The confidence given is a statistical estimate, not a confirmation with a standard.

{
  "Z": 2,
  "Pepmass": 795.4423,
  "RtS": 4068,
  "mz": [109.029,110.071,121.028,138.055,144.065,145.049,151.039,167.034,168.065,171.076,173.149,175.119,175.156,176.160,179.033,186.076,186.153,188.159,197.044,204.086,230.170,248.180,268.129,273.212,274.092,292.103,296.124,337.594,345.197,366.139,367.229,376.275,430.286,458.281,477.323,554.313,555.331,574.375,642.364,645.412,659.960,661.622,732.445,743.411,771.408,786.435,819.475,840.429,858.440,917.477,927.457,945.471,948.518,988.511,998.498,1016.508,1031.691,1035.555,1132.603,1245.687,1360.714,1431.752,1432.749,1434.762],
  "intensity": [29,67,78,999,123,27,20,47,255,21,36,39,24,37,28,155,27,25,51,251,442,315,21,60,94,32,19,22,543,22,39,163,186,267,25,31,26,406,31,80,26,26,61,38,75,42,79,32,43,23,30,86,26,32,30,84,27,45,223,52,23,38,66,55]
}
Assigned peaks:
  345.197 b1
  230.170 whole tag
  574.375 y3
  458.281 b2
  1132.603 y9
  430.286 a2
  376.275 y1
  945.471 b7
  1016.508 b8
  645.412 y4
  819.475 y6
  771.408 b5
  732.445 y5
  1245.687 y10
  1035.555 y8
  858.440 b6
  786.435 precursor-H2O^2+
  743.411 a5
  988.511 a8
  840.429 b6-H2O
  642.364 b4
  998.498 b8-H2O
  927.457 b7-H2O
  555.331 b3
  948.518 y7
  477.323 y2
  917.477 a7
Ranked matches:
#1 [TMT6plex]-DLPSESSAPTK[TMT6plex] (99%)
Modifications: a TMT 6/10/11-plex tag on the N-terminus and a TMT 6/10/11-plex tag on K11
Chemical formula: C63[13C]8H118N14[15N]2O24
Theoretical neutral mass: 1588.8714 Da
Cleavages seen: 10 of 10
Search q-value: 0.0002
Organism: Mus musculus
Measured neutral mass: 1588.870 Da

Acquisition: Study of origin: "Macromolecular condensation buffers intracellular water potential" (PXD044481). The biological material was derived from Mus musculus. Recorded for this sample: material: primary lung fibroblasts; tmt channels: control, hypoosmotic, hyperosmotic, low temperature, high temperature (duplicates) mixed in one run. The digest was prepared with trypsin. Acquisition details: instrument Q Exactive, fragmentation HCD.